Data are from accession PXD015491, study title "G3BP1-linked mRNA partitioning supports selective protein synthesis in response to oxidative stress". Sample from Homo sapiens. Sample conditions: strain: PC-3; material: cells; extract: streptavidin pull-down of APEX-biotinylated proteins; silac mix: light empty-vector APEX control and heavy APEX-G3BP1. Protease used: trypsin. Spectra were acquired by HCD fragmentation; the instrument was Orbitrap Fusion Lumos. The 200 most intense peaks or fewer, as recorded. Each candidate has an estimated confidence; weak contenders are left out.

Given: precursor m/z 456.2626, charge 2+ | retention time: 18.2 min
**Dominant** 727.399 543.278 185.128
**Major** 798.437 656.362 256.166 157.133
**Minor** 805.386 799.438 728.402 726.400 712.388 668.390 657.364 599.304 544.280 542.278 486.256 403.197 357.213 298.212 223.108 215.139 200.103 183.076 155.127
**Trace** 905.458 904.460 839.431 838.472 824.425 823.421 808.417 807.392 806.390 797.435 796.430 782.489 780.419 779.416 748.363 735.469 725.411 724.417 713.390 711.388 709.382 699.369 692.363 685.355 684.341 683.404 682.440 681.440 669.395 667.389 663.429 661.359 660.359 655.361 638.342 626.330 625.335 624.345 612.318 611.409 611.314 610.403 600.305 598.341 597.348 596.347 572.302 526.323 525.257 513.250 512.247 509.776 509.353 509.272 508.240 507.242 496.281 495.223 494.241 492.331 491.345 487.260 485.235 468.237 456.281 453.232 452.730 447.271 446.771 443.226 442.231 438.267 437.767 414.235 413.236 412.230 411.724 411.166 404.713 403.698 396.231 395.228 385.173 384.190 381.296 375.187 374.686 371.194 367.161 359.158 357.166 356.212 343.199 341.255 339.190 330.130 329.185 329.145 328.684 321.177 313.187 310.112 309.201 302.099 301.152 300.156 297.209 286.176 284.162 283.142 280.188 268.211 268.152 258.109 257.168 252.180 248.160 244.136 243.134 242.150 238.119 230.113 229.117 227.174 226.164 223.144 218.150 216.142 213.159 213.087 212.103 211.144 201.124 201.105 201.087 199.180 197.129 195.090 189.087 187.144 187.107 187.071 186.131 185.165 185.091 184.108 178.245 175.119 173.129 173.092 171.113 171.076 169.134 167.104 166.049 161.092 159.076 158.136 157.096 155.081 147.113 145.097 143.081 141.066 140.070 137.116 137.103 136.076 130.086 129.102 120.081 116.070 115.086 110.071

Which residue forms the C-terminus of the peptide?
Residue: arginine (R).

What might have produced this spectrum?
LAAIGEATR[+10.0083]
Conf.: 0.99

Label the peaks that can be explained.
  115.086 internal-AA-CO
  143.081 internal-AA
  145.097 internal-AT-CO
  155.081 internal-AT-H2O
  157.133 a2
  158.136 a2 M+1
  159.076 internal-GE-CO
  171.113 internal-IG
  173.092 internal-AT
  183.076 internal-EA-H2O
  185.128 b2
  186.131 b2 M+1
  187.071 internal-GE
  201.087 internal-EA
  242.150 internal-AIG
  256.166 b3
  257.168 b3 M+1
  258.109 internal-GEA
  286.176 y2
  300.156 internal-IGE
  313.187 internal-AAIG
  328.684 y6^2+
  329.185 y6^2+ M+1
  357.213 y3
  359.158 internal-GEAT
  371.194 internal-AIGE
  486.256 y4
  487.260 y4 M+1
  543.278 y5
  544.280 y5 M+1
  656.362 y6
  657.364 y6 M+1
  727.399 b8
  728.402 b8 M+1
  780.419 y8-H2O
  798.437 y8
  799.438 y8 M+1

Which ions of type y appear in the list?
y2, y3, y4, y5, y6 and y8.